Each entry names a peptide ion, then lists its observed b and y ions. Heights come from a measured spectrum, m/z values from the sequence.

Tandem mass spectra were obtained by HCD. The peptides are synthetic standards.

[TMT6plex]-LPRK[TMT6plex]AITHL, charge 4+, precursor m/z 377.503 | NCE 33
mz:413.616 | rel:999 | annotation:b7^3
mz:459.303 | rel:430 | annotation:b8^3
mz:132.102 | rel:350 | annotation:y1
mz:343.254 | rel:290 | annotation:b1
mz:379.934 | rel:250 | annotation:b6^3
mz:342.239 | rel:190 | annotation:b5^3
mz:619.921 | rel:140 | annotation:b7^2
mz:269.161 | rel:130 | annotation:y2
mz:298.708 | rel:70 | annotation:b3^2
mz:370.208 | rel:50 | annotation:y3
mz:569.397 | rel:50 | annotation:b6^2
mz:318.560 | rel:40 | annotation:b4^3
mz:456.297 | rel:40 | annotation:y6^2
mz:388.919 | rel:30 | annotation:y8^3
mz:512.855 | rel:30 | annotation:b5^2
mz:477.337 | rel:20 | annotation:b4^2
mz:534.348 | rel:10 | annotation:y7^2
mz:554.330 | rel:10 | annotation:y5
mz:582.874 | rel:10 | annotation:y8^2

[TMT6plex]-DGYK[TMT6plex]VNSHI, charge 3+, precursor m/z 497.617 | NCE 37
mz:568.329 | rel:999 | annotation:b6^2
mz:611.845 | rel:919 | annotation:b7^2
mz:461.774 | rel:519 | annotation:b4^2
mz:511.308 | rel:370 | annotation:b5^2
mz:269.161 | rel:210 | annotation:y2
mz:345.197 | rel:90 | annotation:b1
mz:402.219 | rel:60 | annotation:b2
mz:680.375 | rel:60 | annotation:b8^2
mz:356.193 | rel:40 | annotation:y3
mz:565.282 | rel:40 | annotation:b3
mz:132.102 | rel:30 | annotation:y1
mz:470.236 | rel:20 | annotation:y4
mz:573.827 | rel:20 | annotation:y8^2

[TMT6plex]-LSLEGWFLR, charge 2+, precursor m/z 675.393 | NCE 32
mz:175.119 | rel:999 | annotation:y1
mz:1007.531 | rel:909 | annotation:y8
mz:678.372 | rel:759 | annotation:y5
mz:672.413 | rel:729 | annotation:b4
mz:915.514 | rel:729 | annotation:b6
mz:1062.582 | rel:629 | annotation:b7
mz:343.254 | rel:609 | annotation:b1
mz:729.434 | rel:589 | annotation:b5
mz:1175.666 | rel:360 | annotation:b8
mz:430.286 | rel:250 | annotation:b2
mz:543.370 | rel:200 | annotation:b3
mz:807.415 | rel:200 | annotation:y6
mz:920.499 | rel:180 | annotation:y7
mz:288.203 | rel:90 | annotation:y2
mz:435.271 | rel:60 | annotation:y3
mz:621.351 | rel:30 | annotation:y4

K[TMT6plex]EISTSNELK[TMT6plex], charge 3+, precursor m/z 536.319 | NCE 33
mz:376.276 | rel:999 | annotation:y1
mz:489.360 | rel:885 | annotation:y2
mz:487.308 | rel:657 | annotation:b2
mz:600.392 | rel:485 | annotation:b3
mz:618.402 | rel:285 | annotation:y3
mz:732.445 | rel:285 | annotation:y4
mz:687.424 | rel:228 | annotation:b4
mz:559.798 | rel:200 | annotation:b8^2
mz:819.477 | rel:171 | annotation:y5
mz:788.472 | rel:114 | annotation:b5
mz:344.216 | rel:86 | annotation:b4^2
mz:875.504 | rel:86 | annotation:b6
mz:300.700 | rel:29 | annotation:b3^2